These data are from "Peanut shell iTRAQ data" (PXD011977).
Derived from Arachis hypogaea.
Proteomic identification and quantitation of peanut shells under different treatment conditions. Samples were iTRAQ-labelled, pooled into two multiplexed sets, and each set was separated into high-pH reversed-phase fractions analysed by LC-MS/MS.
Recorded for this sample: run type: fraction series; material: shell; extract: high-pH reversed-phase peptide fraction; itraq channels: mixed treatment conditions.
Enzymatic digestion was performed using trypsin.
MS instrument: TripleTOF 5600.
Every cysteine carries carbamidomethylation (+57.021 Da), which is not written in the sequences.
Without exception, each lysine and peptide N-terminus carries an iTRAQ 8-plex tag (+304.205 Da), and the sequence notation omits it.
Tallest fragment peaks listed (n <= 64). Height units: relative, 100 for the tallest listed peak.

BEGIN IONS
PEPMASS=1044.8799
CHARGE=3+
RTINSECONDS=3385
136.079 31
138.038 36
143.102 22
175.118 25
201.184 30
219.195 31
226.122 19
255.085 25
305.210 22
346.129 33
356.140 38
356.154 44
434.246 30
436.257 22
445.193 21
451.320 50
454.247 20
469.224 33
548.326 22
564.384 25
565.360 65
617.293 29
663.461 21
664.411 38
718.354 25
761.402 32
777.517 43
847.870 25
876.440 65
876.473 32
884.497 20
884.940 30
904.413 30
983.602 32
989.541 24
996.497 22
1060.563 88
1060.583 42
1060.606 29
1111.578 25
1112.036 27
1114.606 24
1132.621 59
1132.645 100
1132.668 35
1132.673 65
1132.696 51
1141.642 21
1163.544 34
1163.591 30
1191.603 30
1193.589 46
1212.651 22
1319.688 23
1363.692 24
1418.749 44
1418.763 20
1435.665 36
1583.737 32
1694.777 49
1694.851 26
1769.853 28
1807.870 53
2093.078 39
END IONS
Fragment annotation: 451.320 -> y1 +K, 663.461 -> y3 +VL, 1141.642 -> y7, 436.257 -> b1 +M, 1435.665 -> b10, 718.354 -> b10++, 1694.777 -> b12 +MQ, 1807.870 -> b13 +L, 996.497 -> b15++ +IA
Call: MIHN[+0.9840]GIEYGDMQLIAEAYDVLK, tentative, 40%
Observed mass: 3131.618 Da